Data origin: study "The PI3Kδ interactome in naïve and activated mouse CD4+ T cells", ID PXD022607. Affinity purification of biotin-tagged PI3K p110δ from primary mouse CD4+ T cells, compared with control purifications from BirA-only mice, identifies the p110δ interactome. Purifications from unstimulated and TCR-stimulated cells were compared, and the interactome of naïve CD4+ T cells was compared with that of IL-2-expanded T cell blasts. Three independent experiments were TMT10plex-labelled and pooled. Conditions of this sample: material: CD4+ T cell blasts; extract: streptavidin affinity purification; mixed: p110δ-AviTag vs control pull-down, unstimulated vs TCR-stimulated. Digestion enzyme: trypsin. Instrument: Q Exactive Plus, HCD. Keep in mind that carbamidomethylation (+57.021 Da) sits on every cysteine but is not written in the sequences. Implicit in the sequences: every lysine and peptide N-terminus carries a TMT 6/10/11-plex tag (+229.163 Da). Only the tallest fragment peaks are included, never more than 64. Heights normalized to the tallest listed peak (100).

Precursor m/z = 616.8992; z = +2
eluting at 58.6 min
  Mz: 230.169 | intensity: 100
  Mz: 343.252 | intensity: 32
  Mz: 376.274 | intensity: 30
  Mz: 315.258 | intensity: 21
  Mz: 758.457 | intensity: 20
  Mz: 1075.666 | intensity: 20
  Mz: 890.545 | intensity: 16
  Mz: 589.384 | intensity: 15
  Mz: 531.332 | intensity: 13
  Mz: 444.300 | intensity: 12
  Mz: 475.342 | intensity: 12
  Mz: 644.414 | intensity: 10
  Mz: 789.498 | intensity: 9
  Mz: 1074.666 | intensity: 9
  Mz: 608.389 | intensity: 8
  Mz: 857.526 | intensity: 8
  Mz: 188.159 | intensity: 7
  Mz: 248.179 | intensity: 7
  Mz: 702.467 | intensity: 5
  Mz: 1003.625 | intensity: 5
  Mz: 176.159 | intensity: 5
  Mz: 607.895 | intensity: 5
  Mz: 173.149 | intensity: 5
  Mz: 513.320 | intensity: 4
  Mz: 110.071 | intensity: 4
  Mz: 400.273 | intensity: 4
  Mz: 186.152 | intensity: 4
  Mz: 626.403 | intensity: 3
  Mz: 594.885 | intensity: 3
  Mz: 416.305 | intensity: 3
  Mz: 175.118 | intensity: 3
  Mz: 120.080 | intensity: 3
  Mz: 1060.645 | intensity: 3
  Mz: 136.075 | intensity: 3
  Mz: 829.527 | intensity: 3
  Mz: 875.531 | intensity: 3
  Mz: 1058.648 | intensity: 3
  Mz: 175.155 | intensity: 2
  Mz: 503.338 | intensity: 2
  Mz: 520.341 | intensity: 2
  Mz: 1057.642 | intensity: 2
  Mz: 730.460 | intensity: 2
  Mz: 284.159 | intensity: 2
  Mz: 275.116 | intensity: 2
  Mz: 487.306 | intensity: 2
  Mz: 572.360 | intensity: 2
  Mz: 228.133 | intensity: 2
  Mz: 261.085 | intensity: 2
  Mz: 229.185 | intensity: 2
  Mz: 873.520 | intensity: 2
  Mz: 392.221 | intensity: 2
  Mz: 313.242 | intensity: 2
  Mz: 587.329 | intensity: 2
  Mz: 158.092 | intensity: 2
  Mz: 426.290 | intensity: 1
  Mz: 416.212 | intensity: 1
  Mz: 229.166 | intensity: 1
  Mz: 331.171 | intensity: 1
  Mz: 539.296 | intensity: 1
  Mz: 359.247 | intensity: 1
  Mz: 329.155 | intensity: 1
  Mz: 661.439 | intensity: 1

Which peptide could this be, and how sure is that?
  LTSLNVK (prob. 0.99)

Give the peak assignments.
230.169 tag ion, 343.252 b1, 376.274 y1, 315.258 a1, 758.457 b5, 890.545 y6, 589.384 y3, 531.332 b3, 444.300 b2, 475.342 y2, 644.414 b4, 789.498 y5, 608.389 precursor-NH3++, 857.526 b6, 702.467 y4, 607.895 precursor-H2O++, 513.320 b3-H2O, 626.403 b4-H2O, 416.305 a2, 829.527 a6, 503.338 a3, 730.460 a5, 572.360 y3-NH3, 228.133 internal LN, 873.520 y6-NH3, 426.290 b2-H2O, 416.212 internal TSLN, 359.247 y1-NH3

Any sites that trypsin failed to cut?
No, none.

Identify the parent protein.
Polypyrimidine tract-binding protein 3 (Ptbp3, Q8BHD7), residues 229 to 235 (other genes whose proteins hold it: 3).

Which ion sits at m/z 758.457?
m/z 758.457 corresponds to b5, i.e. the first 5 residues (LTSLN), charge 1+.

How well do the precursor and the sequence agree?
That is an error of -5.4 ppm, since the calculated m/z is 616.9026.